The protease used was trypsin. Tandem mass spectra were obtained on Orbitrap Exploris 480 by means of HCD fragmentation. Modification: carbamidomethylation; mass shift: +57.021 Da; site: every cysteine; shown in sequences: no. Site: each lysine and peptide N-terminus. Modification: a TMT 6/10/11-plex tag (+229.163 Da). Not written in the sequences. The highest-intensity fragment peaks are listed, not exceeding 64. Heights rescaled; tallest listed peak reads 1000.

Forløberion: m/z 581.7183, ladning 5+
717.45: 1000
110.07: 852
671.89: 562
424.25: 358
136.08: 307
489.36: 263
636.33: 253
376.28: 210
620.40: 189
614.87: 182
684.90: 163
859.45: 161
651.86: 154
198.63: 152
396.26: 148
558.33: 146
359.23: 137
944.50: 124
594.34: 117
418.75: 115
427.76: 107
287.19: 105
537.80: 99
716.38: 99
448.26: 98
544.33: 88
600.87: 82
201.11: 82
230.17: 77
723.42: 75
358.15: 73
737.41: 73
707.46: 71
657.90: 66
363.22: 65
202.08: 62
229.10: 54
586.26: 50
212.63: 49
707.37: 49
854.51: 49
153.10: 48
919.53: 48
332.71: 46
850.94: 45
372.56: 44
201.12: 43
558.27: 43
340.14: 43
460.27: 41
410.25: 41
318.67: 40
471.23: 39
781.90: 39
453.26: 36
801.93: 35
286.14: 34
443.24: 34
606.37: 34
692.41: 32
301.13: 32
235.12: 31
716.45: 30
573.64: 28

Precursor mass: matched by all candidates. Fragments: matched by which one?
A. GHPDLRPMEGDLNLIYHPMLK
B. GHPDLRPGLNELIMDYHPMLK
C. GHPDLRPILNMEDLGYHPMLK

GHPDLRPILNMEDLGYHPMLK, candidate C. Count the b and y ions that match: 14 for A, 14 for B and 28 for C.

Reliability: very strong, 99%
Fragment annotation: y_1 376.28; y_2 489.36; y_3 620.40; y_4 717.45; y_4^2+ 359.23; y_5 854.51; y_5^2+ 427.76; y_7^2+ 537.80; y_8^2+ 594.34; y_9^2+ 651.86; y_10^2+ 716.38; y_11^2+ 781.90; b_1 287.19; b_2 424.25; b_2^2+ 212.63; b_4 636.33; b_4^2+ 318.67; b_6^2+ 453.26; b_8^2+ 558.33; b_8^3+ 372.56; b_9^2+ 614.87; b_9^3+ 410.25; b_10^2+ 671.89; b_10^3+ 448.26; b_11^2+ 737.41; b_12^2+ 801.93; b_13^2+ 859.45; b_15^2+ 944.50; y_10-H2O^2+ 707.37; b_13-NH3^2+ 850.94; a_2 396.26; int. PM-CO 201.11; int. PM 229.10; int. HP 235.12; int. DLG 286.14; int. YH 301.13; int. GYH 358.15; int. LGYH 471.23; int. PDLRPI 692.41; imm(H) 110.07; imm(Y) 136.08; tag ion 230.17